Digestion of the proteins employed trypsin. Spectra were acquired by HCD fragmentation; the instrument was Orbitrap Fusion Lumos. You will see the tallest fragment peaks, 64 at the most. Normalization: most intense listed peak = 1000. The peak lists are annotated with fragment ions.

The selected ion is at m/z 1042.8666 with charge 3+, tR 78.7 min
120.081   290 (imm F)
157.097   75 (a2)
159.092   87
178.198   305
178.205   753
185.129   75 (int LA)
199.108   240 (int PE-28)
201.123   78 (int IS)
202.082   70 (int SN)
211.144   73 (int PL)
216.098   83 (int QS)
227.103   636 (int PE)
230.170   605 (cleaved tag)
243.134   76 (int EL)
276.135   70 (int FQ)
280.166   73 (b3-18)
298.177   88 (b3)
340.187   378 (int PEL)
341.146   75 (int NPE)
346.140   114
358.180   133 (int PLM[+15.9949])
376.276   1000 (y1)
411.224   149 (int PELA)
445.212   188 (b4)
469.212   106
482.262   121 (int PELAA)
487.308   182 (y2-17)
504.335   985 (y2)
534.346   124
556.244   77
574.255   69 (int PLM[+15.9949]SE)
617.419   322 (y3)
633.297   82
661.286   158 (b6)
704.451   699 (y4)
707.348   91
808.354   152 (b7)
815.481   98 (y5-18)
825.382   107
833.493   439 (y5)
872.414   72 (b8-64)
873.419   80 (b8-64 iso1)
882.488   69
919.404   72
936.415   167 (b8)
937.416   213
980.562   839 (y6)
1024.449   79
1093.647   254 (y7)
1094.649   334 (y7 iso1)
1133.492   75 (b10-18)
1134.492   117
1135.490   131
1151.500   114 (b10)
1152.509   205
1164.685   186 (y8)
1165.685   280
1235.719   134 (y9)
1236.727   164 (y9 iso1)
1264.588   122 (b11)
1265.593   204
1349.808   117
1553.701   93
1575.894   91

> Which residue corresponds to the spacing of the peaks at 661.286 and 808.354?
Taking the difference yields 147.068, in agreement with phenylalanine (F), residue mass 147.068.

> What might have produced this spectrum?
SPLM[+15.9949]SEFQSQISSNPELAAIFESIQK[+229.1629], probability 95%

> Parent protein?
Cullin-associated NEDD8-dissociated protein 1 (Cand1, Q6ZQ38), residues 1192 to 1217.

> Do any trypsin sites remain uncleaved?
It has none.